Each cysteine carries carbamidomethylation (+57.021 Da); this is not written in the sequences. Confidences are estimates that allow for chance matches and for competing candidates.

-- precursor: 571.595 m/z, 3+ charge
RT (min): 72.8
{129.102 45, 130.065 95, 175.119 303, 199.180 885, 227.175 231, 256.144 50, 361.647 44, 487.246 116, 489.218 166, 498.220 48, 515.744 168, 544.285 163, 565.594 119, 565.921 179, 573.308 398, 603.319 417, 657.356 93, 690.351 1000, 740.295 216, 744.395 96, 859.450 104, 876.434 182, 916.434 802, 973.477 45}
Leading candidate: EDDRHSPWSGSNGLR (90%)
Chemical formula: C70H105N25O26
Intensity explained: 44%
Bonds covered: 5 of 14
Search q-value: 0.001
Protein match: Biotin carboxylase (mccA, Q88FM2)
Protein positions: 482-496
Precursor neutral mass: 1711.763 Da
Stretches of unproven order: E1-S6, G10-L14
Fragment ions: 175.119 y1, 361.647 b6-18^2, 487.246 y9^2, 565.594 precursor-18^3, 565.921 precursor-17^3, 603.319 y6, 690.351 y7, 740.295 b6, 876.434 y8, 973.477 y9

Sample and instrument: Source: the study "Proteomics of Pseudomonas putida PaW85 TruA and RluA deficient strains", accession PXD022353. Taxon: Pseudomonas putida KT2440. Conditions of this sample: strain: PaW85 (KT2440 isogenic); material: whole cells; genotype: truA deletion; medium: M9 glucose + casamino acids; time: mid-log phase. The enzyme used for digestion was trypsin. What were the spectra measured on? LTQ Orbitrap XL.